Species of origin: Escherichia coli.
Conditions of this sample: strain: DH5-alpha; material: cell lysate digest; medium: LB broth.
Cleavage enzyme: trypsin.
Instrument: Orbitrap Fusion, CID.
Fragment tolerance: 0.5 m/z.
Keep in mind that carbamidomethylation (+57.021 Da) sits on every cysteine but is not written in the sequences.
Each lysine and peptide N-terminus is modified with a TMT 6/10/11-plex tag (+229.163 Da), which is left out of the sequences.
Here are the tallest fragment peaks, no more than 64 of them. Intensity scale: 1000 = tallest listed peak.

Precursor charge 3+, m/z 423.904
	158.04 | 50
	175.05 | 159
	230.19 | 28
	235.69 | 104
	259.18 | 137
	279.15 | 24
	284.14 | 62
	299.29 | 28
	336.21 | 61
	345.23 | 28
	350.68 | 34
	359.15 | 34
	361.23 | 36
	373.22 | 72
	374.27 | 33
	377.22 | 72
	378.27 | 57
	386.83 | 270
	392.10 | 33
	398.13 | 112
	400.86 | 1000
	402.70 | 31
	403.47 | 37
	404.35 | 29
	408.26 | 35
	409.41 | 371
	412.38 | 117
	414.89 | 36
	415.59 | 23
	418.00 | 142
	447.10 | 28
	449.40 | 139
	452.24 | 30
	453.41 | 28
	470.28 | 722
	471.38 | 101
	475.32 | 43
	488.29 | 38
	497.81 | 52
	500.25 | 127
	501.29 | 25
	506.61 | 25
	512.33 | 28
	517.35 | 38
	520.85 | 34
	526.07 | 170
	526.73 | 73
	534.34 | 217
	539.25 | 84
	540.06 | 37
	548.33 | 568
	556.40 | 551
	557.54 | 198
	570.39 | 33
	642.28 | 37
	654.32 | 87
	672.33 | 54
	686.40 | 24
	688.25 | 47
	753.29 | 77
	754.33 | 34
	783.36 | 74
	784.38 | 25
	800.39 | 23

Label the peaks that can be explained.
m/z 175.05: y1 +R
m/z 373.22: y3 +PT
m/z 470.28: y4 +P
m/z 235.69: y4^2+
m/z 753.29: y7 +PGE
m/z 377.22: y7^2+
m/z 361.23: b1 +M
m/z 517.35: b2 +R
m/z 800.39: b5 +PGE
m/z 400.86: b5^2+
m/z 449.40: b6^2+ +P
m/z 548.33: b8^2+ +PT
m/z 500.25: b2-17
m/z 654.32: b4-17
m/z 539.25: b8-18^2+
m/z 259.18: b2^2+ or y2-17
m/z 418.00: p-18^3+
m/z 471.38: y4 M+1
m/z 501.29: b2-17 M+1
m/z 754.33: y7 M+1

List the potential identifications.
MRPGEPPTR
ID confidence: 99%
Other candidates: none in contention

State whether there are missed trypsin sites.
Zero missed sites.